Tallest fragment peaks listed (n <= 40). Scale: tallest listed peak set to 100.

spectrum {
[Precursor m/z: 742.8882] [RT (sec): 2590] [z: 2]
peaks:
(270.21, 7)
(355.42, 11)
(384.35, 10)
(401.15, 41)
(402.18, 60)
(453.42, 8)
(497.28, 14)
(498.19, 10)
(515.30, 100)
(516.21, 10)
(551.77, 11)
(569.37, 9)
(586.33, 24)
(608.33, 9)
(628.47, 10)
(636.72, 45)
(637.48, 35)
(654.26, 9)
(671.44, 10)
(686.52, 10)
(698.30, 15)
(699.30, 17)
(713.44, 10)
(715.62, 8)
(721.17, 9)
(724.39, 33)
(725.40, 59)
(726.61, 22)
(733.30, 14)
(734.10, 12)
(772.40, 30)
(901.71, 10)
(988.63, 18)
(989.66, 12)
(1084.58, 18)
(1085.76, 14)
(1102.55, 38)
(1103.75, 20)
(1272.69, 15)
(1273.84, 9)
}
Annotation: 401.15 [y3]; 586.33 [y5]; 715.62 [y6]; 772.40 [y7]; 988.63 [y9]; 1102.55 [y10]; 551.77 [y10++]; 608.33 [y11++]; 1272.69 [y12]; 636.72 [y12++]; 686.52 [y13++]; 270.21 [b3]; 497.28 [b5]; 713.44 [b7]; 1084.58 [b11]; 569.37 [y5-NH3]; 698.30 [y6-NH3]; 989.66 [y9 M+1]; 1085.76 [b11 M+1]; 1273.84 [y12 M+1]
ID: LVGINSEGEGKPER
Probability correct: 99%
Close rivals: n/a
Modifications: none
Bonds covered: 9 of 13
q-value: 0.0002
Protein: Uncharacterized protein (MXAN_4912, Q1D2Q4)
Location: 109-122
Organism: Myxococcus xanthus
Residues the ladder does not order: S6-E7, G10-K11, P12-R14

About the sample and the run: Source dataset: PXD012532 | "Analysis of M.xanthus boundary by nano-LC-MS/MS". Material from Myxococcus xanthus DK 1622 was analysed. Conditions of this sample: strain: DK1622; material: colony cells from interaction zone; medium: CTT agar (1.5%); pairing: wild type with wild type (non-boundary); genotype: wild type. Enzyme used for proteolysis: trypsin. Fragment spectra were generated by CID and measured on LTQ Orbitrap Velos. MS2 resolution: low (0.5 m/z tolerance).